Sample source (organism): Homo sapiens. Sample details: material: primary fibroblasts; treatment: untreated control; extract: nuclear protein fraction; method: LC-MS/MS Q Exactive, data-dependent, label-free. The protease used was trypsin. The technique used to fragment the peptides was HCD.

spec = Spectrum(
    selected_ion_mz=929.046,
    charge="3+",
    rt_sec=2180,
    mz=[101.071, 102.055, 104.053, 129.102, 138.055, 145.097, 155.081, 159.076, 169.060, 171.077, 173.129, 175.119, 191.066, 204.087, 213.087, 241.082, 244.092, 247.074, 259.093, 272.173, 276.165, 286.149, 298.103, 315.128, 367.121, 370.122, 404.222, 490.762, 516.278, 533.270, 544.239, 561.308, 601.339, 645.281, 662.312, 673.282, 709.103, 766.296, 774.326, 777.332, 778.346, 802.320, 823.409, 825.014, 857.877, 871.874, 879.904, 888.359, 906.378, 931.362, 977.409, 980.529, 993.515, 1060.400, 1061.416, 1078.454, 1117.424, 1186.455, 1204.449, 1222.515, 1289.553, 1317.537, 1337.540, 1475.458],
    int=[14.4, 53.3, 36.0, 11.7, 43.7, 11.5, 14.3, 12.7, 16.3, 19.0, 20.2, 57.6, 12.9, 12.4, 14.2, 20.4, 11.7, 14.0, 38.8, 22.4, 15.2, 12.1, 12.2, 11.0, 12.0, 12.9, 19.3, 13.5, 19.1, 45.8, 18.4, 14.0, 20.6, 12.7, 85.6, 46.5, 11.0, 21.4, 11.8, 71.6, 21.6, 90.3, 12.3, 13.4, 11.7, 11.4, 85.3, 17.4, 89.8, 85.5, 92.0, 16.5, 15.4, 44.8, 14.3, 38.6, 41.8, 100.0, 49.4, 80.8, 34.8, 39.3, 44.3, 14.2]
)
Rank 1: REEEEEEEGSIMN[+0.9840]GSTAEDEEQTR, 99%
Calculated monoisotopic mass: 2784.1152 Da
Intensity explained: 71%
Order not fixed by the main ion series: R1-E2, G14-S15
Peak identities: 101.071: immonium Q, 102.055: immonium E, 104.053: immonium M, 175.119: y1, 241.082: EE-H2O internal, 247.074: MN[+0.9840] internal, 259.093: EE internal, 276.165: y2, 286.149: b2, 404.222: y3, 533.270: y4, 544.239: b4, 645.281: y5-NH3, 662.312: y5, 673.282: b5, 774.326: a6, 777.332: y6, 802.320: b6, 888.359: y7-H2O, 906.378: y7, 931.362: b7, 977.409: y8, 1060.400: b8, 1078.454: y9, 1117.424: b9, 1186.455: b10-H2O, 1204.449: b10, 1222.515: y11, 1289.553: a11, 1317.537: b11, 1337.540: y12